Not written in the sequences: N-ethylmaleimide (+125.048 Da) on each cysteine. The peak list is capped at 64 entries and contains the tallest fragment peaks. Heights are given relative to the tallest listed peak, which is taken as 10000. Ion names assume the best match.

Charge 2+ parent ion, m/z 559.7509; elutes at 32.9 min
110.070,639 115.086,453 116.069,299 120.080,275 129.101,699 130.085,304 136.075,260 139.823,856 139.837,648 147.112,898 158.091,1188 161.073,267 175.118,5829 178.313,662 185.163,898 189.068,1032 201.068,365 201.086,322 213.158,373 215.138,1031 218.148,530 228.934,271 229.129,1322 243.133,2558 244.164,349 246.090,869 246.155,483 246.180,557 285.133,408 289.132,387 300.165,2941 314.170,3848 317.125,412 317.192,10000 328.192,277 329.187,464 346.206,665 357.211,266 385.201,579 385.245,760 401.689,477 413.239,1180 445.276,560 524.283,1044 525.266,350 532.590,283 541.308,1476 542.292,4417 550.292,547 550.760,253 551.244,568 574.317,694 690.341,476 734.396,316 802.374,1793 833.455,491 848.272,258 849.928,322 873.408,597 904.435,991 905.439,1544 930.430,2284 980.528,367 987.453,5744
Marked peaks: {"147.112": "y(1)+", "218.148": "y(2)+", "346.206": "y(3)+", "445.276": "y(4)+", "574.317": "y(5)+", "802.374": "y(6)+", "401.689": "y(6)++", "873.408": "y(7)+", "930.430": "y(8)+", "987.453": "y(9)+", "189.068": "b(2)+", "246.090": "b(3)+", "317.125": "b(4)+", "129.101": "y(1)-H2O+", "130.085": "y(1)-NH3+", "161.073": "a(2)+", "289.132": "a(4)+"}
Sequences that fit:
1) MGGACEVQAK, confident
PTMs: only the fixed ones
Precursor mass error: -2.1 ppm
Share of listed intensity explained: 25%
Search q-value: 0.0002
Order not fixed by the main ion series: none

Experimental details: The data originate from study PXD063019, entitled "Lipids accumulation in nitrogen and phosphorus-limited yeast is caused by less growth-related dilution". Species in the dataset: Yarrowia lipolytica and Rhodotorula toruloides. The sample: strain: IFO0880; material: cells; method: label-free data-dependent acquisition, Orbitrap Fusion Lumos. Peptides were produced with trypsin as the protease. Fragmentation: HCD.